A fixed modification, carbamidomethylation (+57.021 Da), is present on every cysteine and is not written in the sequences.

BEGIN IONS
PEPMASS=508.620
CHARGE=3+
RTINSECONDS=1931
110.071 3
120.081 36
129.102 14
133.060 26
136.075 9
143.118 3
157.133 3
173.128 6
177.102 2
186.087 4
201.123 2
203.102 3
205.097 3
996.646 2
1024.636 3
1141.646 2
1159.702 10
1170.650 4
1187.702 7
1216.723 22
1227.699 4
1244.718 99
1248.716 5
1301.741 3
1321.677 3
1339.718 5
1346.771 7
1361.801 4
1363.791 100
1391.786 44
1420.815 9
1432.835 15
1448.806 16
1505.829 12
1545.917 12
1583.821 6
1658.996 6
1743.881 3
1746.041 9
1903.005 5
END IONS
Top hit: ALKRQGRTLYGFGG
Match confidence: fairly confident
PTMs: none; Formula: C68H110N22O18; Theoretical neutral mass: 1522.8368 Da; Intensity explained: 75%; Precursor neutral mass: 1522.838 Da; Order taken from the database: A1-L2, K3-L9
Assigned peaks:
m/z 120.081: imm F
m/z 133.060: y2+
m/z 136.075: imm Y
m/z 157.133: a2+
m/z 177.102: GF-CO internal
m/z 186.087: QG internal
m/z 205.097: GF internal
m/z 1024.636: b9+
m/z 1159.702: a10+
m/z 1187.702: b10+
m/z 1216.723: a11+
m/z 1227.699: b11-NH3+
m/z 1244.718: b11+
m/z 1339.718: y12+
m/z 1363.791: a12+
m/z 1391.786: b12+
m/z 1420.815: a13+
m/z 1448.806: b13+

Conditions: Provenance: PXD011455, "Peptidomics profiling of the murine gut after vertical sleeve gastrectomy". Derived from Mus musculus. Proteolytic digestion was not part of the sample preparation. Recorded on Q Exactive.